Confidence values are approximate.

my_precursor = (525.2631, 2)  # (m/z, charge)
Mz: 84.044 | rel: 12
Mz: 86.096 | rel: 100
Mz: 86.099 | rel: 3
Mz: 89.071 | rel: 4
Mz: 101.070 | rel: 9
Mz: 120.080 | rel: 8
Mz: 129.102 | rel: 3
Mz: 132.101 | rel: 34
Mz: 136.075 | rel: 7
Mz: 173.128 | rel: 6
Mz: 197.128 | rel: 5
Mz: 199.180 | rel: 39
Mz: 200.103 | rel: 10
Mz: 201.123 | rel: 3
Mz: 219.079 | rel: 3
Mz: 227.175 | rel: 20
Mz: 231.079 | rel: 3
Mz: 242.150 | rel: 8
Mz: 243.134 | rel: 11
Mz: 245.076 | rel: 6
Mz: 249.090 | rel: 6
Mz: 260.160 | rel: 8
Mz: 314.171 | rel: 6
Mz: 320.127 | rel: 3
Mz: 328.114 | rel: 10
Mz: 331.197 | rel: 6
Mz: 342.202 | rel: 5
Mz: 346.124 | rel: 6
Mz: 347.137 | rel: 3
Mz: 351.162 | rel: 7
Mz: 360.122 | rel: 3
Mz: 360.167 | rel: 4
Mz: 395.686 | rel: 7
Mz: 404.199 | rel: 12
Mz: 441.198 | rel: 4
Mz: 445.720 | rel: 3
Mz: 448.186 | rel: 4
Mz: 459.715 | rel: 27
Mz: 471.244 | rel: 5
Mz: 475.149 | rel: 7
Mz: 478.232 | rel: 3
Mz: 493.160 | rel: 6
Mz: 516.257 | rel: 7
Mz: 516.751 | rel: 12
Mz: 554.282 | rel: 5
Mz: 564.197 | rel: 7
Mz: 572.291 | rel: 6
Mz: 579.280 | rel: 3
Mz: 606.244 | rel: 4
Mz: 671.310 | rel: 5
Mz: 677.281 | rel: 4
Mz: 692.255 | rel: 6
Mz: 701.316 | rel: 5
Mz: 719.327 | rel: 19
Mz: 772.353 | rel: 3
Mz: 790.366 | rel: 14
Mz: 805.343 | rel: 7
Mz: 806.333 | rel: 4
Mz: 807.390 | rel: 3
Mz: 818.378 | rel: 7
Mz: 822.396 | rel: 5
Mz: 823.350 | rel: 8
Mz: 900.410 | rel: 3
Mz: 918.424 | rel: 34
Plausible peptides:
1) IIDETM[Oxidation]AQL: 99%
Formula: C44H76N10O17S; Mass error: +0.6 ppm; Matched intensity: 74%; Cleavages seen: 7 of 8; Protein: Structural maintenance of chromosomes protein 1A (SMC1A, Q14683); Residues: 862-870; Species: Homo sapiens; Neutral mass: 1048.512 Da
Ions assigned: 132.101 y1, 260.160 y2, 331.197 y3, 478.232 y4, 579.280 y5, 823.350 y7, 227.175 b2, 342.202 b3, 471.244 b4, 572.291 b5, 719.327 b6, 790.366 b7, 918.424 b8, 242.150 y2-18, 243.134 y2-17, 314.171 y3-17, 805.343 y7-18, 554.282 b5-18, 701.316 b6-18, 772.353 b7-18, 900.410 b8-18, 199.180 a2, 516.257 p-18^2, 516.751 p-17^2, 200.103 internal AQ, 219.079 internal M[Oxidation]A, 231.079 internal TM[Oxidation]-18, 245.076 internal DE, 249.090 internal TM[Oxidation], 320.127 internal TM[Oxidation]A, 328.114 internal DET-18, 346.124 internal DET, 347.137 internal M[Oxidation]AQ, 448.186 internal TM[Oxidation]AQ, 493.160 internal DETM[Oxidation], 84.044 Imm-E-18, 86.096 Imm-L/I, 101.070 Imm-Q

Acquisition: Source organism: Homo sapiens. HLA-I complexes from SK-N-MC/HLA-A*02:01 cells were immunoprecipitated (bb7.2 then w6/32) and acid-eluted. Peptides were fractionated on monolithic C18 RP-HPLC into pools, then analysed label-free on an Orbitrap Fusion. Sample details: run type: fraction series; strain: SK-N-MC expressing HLA-A*02:01; material: cells; health: Ewing sarcoma; treatment: interferon gamma; dose: 100 IU/mL; time: 24 h; extract: HLA class I peptides (bb7.2 immunoprecipitation); fraction: 10. Protease digestion: not performed. Note that the data were acquired on Orbitrap Fusion with HCD fragmentation.